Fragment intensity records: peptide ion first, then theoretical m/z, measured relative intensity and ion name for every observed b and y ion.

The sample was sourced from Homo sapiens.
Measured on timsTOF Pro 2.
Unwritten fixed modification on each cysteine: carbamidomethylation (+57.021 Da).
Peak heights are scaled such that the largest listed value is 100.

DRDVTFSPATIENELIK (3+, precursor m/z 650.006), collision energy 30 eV
411.193 100 b7 2+
429.750 39 y7 2+
459.719 35 b8 2+
480.274 19 y8 2+
486.231 29 b4
495.238 67 b9 2+
502.324 31 y4
545.762 12 b10 2+
564.319 74 y10 2+
587.278 20 b5
602.304 42 b11 2+
607.835 38 y11 2+
616.366 34 y5
666.825 25 b12 2+
734.347 8 b6
745.409 64 y6
788.368 30 b14 2+
821.379 41 b7
858.493 40 y7
959.541 57 y8
989.469 18 b9
1030.578 30 y9
1090.516 19 b10
1127.631 18 y10
1332.643 27 b12

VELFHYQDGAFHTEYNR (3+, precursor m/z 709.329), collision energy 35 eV
229.118 48 b2
410.191 26 y6 2+
452.225 71 y3
483.725 93 y7 2+
581.268 78 y4
682.315 99 y5
722.836 76 b12 2+
750.829 34 y12 2+
773.360 94 b13 2+
819.358 100 y13 2+
819.374 49 y6
917.452 46 b7
949.434 5 y15 2+
1032.479 55 b8
1089.500 54 b9
1094.501 58 y9
1307.605 33 b11

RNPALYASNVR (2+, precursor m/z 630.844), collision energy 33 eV
475.262 71 y4
552.325 68 b5
709.363 74 y6
715.389 55 b6
786.426 48 b7
893.484 52 y8
987.501 100 b9
990.537 53 y9
1104.580 96 y10

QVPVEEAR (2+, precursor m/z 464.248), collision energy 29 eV
246.156 64 y2
375.199 64 y3
504.241 62 y4
603.310 49 y5
700.362 100 y6

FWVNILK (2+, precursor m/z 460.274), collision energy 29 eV
260.197 73 y2
334.155 53 b2
373.281 63 y3
487.324 54 y4
547.266 48 b4
586.392 100 y5
660.350 41 b5
772.472 70 y6
773.434 43 b6

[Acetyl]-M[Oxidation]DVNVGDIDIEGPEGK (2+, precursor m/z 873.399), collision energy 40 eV
430.230 42 y4
487.251 41 y5
616.294 51 y6
729.378 70 y7
844.405 56 y8
1130.503 100 b10
1259.546 47 b11
1542.663 47 b14

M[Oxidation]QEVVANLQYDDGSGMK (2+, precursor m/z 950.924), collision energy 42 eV
405.144 59 b3
479.228 32 y5
504.212 34 b4
594.255 50 y6
603.281 79 b5
674.318 67 b6
709.282 47 y7
872.345 33 y8
901.445 10 b8
1000.404 39 y9
1029.503 17 b9
1113.488 68 y10
1227.531 25 y11
1298.568 49 y12
1397.637 100 y13

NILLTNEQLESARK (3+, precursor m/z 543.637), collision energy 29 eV
228.134 43 b2
341.218 40 b3
454.302 28 b4
461.283 94 y4
480.759 60 y8 2+
537.781 53 y9 2+
588.304 63 y10 2+
590.326 49 y5
644.846 100 y11 2+
701.388 89 y12 2+
703.410 24 y6
831.468 35 y7
960.511 33 y8
1074.554 30 y9
1175.601 24 y10
1288.686 9 y11

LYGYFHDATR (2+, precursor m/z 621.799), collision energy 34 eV
347.204 26 y3
462.231 60 y4
599.290 66 y5
746.358 36 y6
781.367 30 b6
896.394 35 b7
909.421 28 y7
966.443 100 y8
967.431 52 b8
1129.506 19 y9

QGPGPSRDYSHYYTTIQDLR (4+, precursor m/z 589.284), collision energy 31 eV
288.203 100 y2
403.230 84 y3
479.723 68 b9 2+
505.269 62 y8 2+
531.289 99 y4
591.768 79 b11 2+
644.373 75 y5
673.300 45 b12 2+
745.420 85 y6
846.468 54 y7
1009.531 76 y8
1036.495 50 y17 2+
1045.470 68 b10
1172.595 32 y9
1182.529 43 b11

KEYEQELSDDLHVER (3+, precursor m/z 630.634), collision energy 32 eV
270.648 39 y4 2+
327.190 68 y5 2+
339.658 100 b5 2+
384.704 61 y6 2+
403.230 74 y3
404.180 88 b6 2+
421.208 49 b3
540.289 88 y4
550.251 41 b4
653.373 61 y5
678.309 63 b5
735.347 71 y12 2+
744.336 61 b12 2+
768.400 46 y6
807.352 63 b6
816.879 70 y13 2+
858.392 62 b14 2+
881.400 54 y14 2+
883.427 45 y7
920.436 62 b7
970.459 43 y8
1007.468 39 b8
1083.543 6 y9
1122.495 24 b9
1212.585 43 y10
1340.644 59 y11
1350.606 45 b11